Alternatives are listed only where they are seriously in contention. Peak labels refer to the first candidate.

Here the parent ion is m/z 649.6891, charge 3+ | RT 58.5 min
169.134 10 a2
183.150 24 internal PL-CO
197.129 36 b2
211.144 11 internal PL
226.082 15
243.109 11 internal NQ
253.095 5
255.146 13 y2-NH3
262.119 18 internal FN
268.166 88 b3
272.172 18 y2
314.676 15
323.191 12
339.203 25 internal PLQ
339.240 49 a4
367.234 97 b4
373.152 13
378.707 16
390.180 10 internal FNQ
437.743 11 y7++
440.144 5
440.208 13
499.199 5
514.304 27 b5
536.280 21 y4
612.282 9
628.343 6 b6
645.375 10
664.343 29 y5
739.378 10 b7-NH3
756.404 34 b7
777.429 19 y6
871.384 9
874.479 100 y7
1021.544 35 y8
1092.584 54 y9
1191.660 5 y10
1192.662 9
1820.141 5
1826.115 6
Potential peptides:
- (+26.02)-LGAVFNQVAFPLQYTPR (prob. 85%)
Intensity explained: 84%
Cleavages seen: 13 of 16
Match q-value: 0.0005
Organism: Homo sapiens
Measured neutral mass: 1946.045 Da
Residues the ladder does not order: L1-G2, Y14-T15, P16-R17

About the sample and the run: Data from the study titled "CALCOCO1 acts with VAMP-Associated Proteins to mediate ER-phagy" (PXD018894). Sample from Homo sapiens. The study asks which proteins interact with the autophagy receptor CALCOCO1 and how it mediates ER-phagy. EGFP-CALCOCO1 was immunoprecipitated from stably expressing HEK293 cells and bound proteins were identified by mass spectrometry, filtered against a GFP control pull-down. Conditions of this sample: strain: Flp-In T-REx HEK293; material: cell lysate; genotype: stable expression of EGFP-CALCOCO1; treatment: bait: EGFP-CALCOCO1; extract: GFP immunoprecipitate. The proteins had been digested by trypsin. These are HCD spectra acquired on Q Exactive.